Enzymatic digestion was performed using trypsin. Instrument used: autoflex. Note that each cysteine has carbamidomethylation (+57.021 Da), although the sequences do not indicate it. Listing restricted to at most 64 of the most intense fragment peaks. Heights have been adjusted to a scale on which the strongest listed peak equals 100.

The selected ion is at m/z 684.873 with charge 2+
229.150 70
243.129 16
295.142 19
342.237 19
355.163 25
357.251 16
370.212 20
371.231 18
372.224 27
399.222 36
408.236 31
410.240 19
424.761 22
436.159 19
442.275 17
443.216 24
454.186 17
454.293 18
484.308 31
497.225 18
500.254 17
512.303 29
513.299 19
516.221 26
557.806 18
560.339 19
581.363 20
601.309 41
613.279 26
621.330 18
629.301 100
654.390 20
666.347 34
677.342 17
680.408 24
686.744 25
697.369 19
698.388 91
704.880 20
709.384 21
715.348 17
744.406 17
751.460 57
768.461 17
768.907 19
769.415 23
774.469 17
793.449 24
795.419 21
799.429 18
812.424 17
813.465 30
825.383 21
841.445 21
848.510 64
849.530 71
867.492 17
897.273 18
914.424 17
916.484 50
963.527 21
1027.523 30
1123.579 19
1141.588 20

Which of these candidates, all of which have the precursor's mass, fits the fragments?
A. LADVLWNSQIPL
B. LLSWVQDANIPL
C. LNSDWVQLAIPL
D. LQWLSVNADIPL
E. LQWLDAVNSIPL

A fits best.

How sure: secure, 99%
Annotation: y2+ = 229.15, y3+ = 342.24, b4+ = 399.22, a5+ = 484.31, b5+ = 512.30, b6+ = 698.39, b7+ = 812.42, b9+ = 1027.52, b10-NH3+ = 1123.58